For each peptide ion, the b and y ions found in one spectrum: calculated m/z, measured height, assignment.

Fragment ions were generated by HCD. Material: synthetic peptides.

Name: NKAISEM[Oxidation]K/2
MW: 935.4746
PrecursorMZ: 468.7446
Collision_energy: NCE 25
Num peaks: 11
147.113 12 y1
243.145 33 b2
294.148 24 y2
314.182 30 b3
411.723 21 y7(2+)
427.266 18 b4
510.223 30 y4
623.307 48 y5
643.341 9 b6
694.344 100 y6
790.376 3 b7

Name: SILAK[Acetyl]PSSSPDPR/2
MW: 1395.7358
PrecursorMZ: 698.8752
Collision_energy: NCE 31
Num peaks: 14
175.119 2 y1
201.123 16 b2
272.172 92 y2
314.207 17 b3
385.245 10 b4
484.251 1 y4
506.757 2 y9(2+)
555.350 4 b5
658.315 1 y6
745.348 2 y7
842.400 100 y8
1012.506 11 y9
1083.543 13 y10
1196.627 5 y11

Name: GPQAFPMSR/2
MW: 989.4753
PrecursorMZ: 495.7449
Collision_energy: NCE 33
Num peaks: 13
155.081 24 b2
175.119 9 y1
245.626 8 y4(2+)
262.151 3 y2
283.140 16 b3
354.177 18 b4
393.191 4 y3
467.234 10 y8(2+)
490.244 100 y4
501.246 5 b5
637.313 63 y5
708.350 82 y6
836.408 35 y7

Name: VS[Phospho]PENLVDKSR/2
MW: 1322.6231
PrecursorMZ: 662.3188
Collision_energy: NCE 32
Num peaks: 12
175.119 12 y1
262.151 17 y2
390.246 68 y3
416.238 18 y7(2+)
480.759 4 y8(2+)
505.273 49 y4
529.285 100 y9(2+)
604.341 96 y5
717.425 44 y6
831.468 81 y7
960.511 60 y8
1057.564 24 y9

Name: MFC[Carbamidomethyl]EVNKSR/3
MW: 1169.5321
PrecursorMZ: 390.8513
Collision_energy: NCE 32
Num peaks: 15
175.119 51 y1
195.627 1 y3(2+)
252.648 7 y4(2+)
262.151 47 y2
279.116 5 b2
302.182 6 y5(2+)
366.704 7 y6(2+)
390.246 41 y3
439.147 5 b3
446.719 78 y7(2+)
504.289 94 y4
520.253 26 y8(2+)
603.357 96 y5
732.400 100 y6
892.431 36 y7

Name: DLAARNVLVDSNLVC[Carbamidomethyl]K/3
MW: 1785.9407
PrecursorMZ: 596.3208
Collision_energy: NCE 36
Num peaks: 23
147.113 15 y1
229.118 33 b2
300.155 7 b3
307.143 85 y2
321.172 2 b6(2+)
370.706 12 b7(2+)
406.212 35 y3
427.248 2 b8(2+)
519.296 13 y4
527.294 8 b5
633.339 6 y5
641.337 58 b6
720.371 27 y6
740.405 100 b7
744.404 8 y13(2+)
779.922 18 y14(2+)
835.398 52 y7
853.489 64 b8
934.466 40 y8
952.557 8 b9
1047.550 5 y9
1067.584 5 b10
1154.616 7 b11

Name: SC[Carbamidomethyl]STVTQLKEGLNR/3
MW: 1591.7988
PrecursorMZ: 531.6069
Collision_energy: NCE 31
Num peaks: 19
175.119 3 y1
248.070 24 b2
289.162 2 y2
335.102 2 b3
358.706 2 y6(2+)
415.248 2 y7(2+)
459.267 9 y4
479.277 3 y8(2+)
529.801 30 y9(2+)
567.777 1 b10(2+)
579.336 18 y10(2+)
588.310 13 y5
629.859 24 y11(2+)
673.375 100 y12(2+)
716.405 13 y6
753.391 3 y13(2+)
829.489 9 y7
957.548 4 y8
1058.595 6 y9

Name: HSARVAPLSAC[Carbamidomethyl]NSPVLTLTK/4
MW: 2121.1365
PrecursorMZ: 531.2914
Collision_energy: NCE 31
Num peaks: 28
147.113 10 y1
225.098 7 b2
248.160 18 y2
311.675 12 b6(2+)
360.201 13 b7(2+)
361.245 11 y3
386.252 40 y7(2+)
416.743 28 b8(2+)
429.768 3 y8(2+)
460.259 61 b9(2+)
462.292 26 y4
495.778 62 b10(2+)
551.305 3 b5
575.376 47 y5
575.793 33 b11(2+)
622.342 19 b6
632.814 30 b12(2+)
645.840 3 y12(2+)
674.445 28 y6
676.330 12 b13(2+)
771.497 100 y7
774.391 1 b15(2+)
832.479 9 b8
858.529 10 y8
919.511 7 b9
972.572 6 y9
990.548 14 b10
1150.579 1 b11

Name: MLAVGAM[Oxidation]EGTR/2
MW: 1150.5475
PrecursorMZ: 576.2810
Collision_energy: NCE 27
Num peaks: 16
175.119 1 y1
245.132 50 b2
316.169 61 b3
333.188 4 y3
369.166 4 y7(2+)
415.237 6 b4
418.700 16 y8(2+)
454.219 14 y9(2+)
462.231 4 y4
510.761 4 y10(2+)
609.266 7 y5
680.303 11 y6
737.325 100 y7
836.393 39 y8
907.430 72 y9
1020.514 8 y10